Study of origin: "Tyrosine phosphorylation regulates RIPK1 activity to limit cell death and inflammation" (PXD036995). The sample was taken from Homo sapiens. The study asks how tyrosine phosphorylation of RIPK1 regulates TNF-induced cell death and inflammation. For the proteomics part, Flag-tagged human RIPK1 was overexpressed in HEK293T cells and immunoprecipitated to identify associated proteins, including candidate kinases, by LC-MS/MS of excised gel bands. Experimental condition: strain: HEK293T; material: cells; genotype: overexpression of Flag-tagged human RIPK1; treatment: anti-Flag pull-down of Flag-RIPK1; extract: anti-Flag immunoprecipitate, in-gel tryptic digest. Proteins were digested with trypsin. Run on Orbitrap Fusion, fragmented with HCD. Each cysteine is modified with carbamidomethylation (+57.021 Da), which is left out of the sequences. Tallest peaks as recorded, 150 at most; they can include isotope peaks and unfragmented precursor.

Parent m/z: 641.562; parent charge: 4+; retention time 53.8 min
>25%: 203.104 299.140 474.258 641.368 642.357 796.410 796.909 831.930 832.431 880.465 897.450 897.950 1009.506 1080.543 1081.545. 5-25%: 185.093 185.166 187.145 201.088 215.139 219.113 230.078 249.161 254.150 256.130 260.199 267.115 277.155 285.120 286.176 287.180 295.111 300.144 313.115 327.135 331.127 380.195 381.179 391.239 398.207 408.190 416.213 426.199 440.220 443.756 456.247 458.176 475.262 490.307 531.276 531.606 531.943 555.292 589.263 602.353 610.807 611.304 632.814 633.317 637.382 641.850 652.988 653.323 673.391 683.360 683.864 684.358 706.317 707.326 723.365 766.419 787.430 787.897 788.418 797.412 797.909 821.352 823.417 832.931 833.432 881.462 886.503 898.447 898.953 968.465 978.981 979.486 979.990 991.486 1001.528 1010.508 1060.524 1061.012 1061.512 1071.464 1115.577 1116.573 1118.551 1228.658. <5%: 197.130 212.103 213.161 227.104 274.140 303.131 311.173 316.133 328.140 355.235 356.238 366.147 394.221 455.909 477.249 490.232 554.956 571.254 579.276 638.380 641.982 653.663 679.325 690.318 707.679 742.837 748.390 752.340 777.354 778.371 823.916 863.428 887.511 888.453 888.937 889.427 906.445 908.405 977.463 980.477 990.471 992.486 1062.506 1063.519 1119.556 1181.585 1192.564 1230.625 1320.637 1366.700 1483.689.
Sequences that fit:
  N(deam)GGTLYYMAPEHLNDVNAKPTEK: 0.95
Mods: deamidation on N1
Explained intensity: 43%
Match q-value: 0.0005
Source protein: Receptor-interacting serine/threonine-protein kinase 1 (RIPK1, Q13546)
Location: 186-208
Organism: Homo sapiens
Matched peaks: 474.258 (y4), 602.353 (y5), 673.391 (y6), 787.430 (y7), 394.221 (y7++), 886.503 (y8), 443.756 (y8++), 1001.528 (y9), 1115.577 (y10), 1228.658 (y11), 683.360 (y12++), 455.909 (y12+++), 796.410 (y14++), 531.276 (y14+++), 831.930 (y15++), 554.956 (y15+++), 897.450 (y16++), 978.981 (y17++), 652.988 (y17+++), 230.078 (b3), 331.127 (b4), 456.247 (y4-H2O), 787.897 (y14-NH3++), 823.417 (y15-NH3++), 888.453 (y16-H2O++), 888.937 (y16-NH3++), 313.115 (b4-H2O), 426.199 (b5-H2O), 589.263 (b6-H2O), 303.131 (a4), 366.147 (internal-YMA), 380.195 (internal-EHL), 440.220 (internal-LYY), 458.176 (internal-YYM), 477.249 (internal-PEHL), 706.317 (internal-PEHLND), 475.262 (y4 M+1), 531.606 (y14+++ M+1), 531.943 (y14+++ M+2), 555.292 (y15+++ M+1), 653.323 (y17+++ M+1), 653.663 (y17+++ M+2), 683.864 (y12++ M+1), 707.326 (internal-PEHLND M+1), 796.909 (y14++ M+1), 797.412 (y14++ M+2), 797.909 (y14++ M+3), 823.916 (y15-NH3++ M+1), 832.431 (y15++ M+1), 832.931 (y15++ M+2), 833.432 (y15++ M+3), 887.511 (y8 M+1), 897.950 (y16++ M+1), 898.447 (y16++ M+2), 898.953 (y16++ M+3), 979.486 (y17++ M+1), 979.990 (y17++ M+2), 1116.573 (y10 M+1)